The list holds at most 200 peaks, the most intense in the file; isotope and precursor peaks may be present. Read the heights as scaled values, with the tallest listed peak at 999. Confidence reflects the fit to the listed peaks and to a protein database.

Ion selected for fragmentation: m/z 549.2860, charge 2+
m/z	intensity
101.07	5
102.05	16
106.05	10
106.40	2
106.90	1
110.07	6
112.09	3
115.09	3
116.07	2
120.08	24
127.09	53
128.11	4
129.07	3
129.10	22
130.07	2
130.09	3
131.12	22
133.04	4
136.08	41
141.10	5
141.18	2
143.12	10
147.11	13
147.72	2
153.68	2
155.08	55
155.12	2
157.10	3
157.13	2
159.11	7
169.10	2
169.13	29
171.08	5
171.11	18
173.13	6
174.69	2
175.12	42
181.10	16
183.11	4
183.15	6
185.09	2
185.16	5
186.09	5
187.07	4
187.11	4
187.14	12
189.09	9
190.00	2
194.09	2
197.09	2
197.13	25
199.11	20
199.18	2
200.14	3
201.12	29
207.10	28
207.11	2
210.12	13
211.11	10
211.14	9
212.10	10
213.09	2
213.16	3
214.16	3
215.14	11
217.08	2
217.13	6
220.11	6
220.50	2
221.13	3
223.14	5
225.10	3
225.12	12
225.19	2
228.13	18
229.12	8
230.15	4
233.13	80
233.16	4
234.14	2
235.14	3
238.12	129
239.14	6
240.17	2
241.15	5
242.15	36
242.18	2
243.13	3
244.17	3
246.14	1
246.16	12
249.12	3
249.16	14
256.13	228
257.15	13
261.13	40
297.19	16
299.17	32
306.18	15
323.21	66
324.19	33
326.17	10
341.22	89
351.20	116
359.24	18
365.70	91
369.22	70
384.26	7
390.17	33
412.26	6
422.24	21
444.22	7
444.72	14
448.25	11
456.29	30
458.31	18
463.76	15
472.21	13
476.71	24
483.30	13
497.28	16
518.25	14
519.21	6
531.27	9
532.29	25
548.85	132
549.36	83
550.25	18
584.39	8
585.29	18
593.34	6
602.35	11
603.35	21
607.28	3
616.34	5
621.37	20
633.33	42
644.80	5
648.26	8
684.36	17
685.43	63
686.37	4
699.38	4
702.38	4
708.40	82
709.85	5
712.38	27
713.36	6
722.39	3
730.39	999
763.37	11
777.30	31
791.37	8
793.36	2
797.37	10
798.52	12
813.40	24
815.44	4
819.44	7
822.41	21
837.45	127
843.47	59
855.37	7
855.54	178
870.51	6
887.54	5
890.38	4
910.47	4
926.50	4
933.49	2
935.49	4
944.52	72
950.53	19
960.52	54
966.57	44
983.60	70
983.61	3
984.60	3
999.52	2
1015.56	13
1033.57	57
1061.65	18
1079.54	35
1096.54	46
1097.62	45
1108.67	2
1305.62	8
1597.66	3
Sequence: M[Oxidation]LESYVIAR
P(correct): 0.90
PTMs: oxidation on M1 | Chemical formula: C48H80N12O15S | Calculated monoisotopic mass: 1096.5587 Da | Mass error: -1.1 ppm | Matched intensity: 12% | Backbone bonds with an ion: 8 of 8 | Order not shown by the fragments: none
Fragment annotation: imm E (102.05), imm R-NH3 (112.09), imm Y (136.08), y1 (175.12), b2-CH4SO (197.13), a2 (233.13), a2 iso1 (234.14), y2 (246.16), b2 (261.13), b3-CH4SO (326.17), y3 (359.24), b3 (390.17), y4 (458.31), y5 (621.37), y6 (708.40), y7-H2O (819.44), y7 (837.45), y8 (950.53)

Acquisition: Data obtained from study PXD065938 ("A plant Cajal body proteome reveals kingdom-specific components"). Organism of origin: Nicotiana benthamiana. The study isolates plant Cajal bodies from Nicotiana benthamiana leaves by fluorescence-activated nuclei and particle sorting of coilin-GFP-labelled particles and profiles them by label-free proteomics against nuclear input and negative-control samples. TurboID proximity labelling with Cajal body proteins as baits, against free TurboID, complements the isolated proteome. The deposited runs are search-engine peak list partitions, each pooling spectra from all samples of one experiment. Experimental condition: material: leaf nuclear fractions and isolated Cajal bodies; extract: fluorescence-activated sorted nuclei and particles, crosslink reversed; method: label-free, Orbitrap Exploris 480, top20 HCD; pooled peak list. Peptides were generated by digestion with trypsin. These are deconvoluted peaks, so an ion of higher charge, the precursor included, can appear at its 1+ m/z.